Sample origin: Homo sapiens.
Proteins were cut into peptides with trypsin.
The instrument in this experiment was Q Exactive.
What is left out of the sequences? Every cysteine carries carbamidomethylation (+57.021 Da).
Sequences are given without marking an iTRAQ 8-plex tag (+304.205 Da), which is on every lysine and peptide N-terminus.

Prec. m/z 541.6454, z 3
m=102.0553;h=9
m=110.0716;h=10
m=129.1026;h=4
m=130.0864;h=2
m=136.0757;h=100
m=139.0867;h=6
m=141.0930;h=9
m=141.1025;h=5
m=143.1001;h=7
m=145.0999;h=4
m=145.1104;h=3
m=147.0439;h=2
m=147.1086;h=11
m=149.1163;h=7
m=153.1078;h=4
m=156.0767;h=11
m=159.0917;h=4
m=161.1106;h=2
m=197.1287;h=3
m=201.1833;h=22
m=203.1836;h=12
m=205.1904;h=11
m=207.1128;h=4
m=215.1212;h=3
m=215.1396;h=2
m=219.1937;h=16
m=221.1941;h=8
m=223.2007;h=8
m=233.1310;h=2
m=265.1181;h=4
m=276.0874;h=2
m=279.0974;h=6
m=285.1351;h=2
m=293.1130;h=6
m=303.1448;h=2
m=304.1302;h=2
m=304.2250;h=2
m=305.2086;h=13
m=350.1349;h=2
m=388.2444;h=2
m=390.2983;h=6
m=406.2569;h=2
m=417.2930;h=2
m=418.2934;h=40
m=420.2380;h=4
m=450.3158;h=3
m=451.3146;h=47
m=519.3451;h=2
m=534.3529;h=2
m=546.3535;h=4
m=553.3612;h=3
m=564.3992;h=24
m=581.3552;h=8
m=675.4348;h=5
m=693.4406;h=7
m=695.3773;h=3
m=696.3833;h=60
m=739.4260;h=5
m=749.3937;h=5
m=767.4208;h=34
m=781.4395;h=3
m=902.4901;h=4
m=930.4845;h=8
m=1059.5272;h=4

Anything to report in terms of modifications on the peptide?
None.

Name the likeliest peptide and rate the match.
LYDAYELK (very high, 99%)

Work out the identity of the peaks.
immonium E: 102.06
immonium Y: 136.08
internal YE-CO: 265.12
internal YD: 279.10
internal YE: 293.11
tag ion: 305.21
internal YDA: 350.13
a(1): 390.30
b(1): 418.29
y(4)-NH3++: 420.24
y(1): 451.31
a(2): 553.36
y(2): 564.40
b(2): 581.36
y(3)-H2O: 675.43
y(3): 693.44
b(3): 696.38
a(4): 739.43
b(4): 767.42
a(5): 902.49
b(5): 930.48
b(6): 1059.53

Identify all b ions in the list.
b1, b2, b3, b4, b5 and b6.

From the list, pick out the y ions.
y1, y2 and y3.

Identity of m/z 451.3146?
m/z: 451.3146 | Ion: y(1) | Description: the last residue (K), charge 1+

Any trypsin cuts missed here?
Count: 0.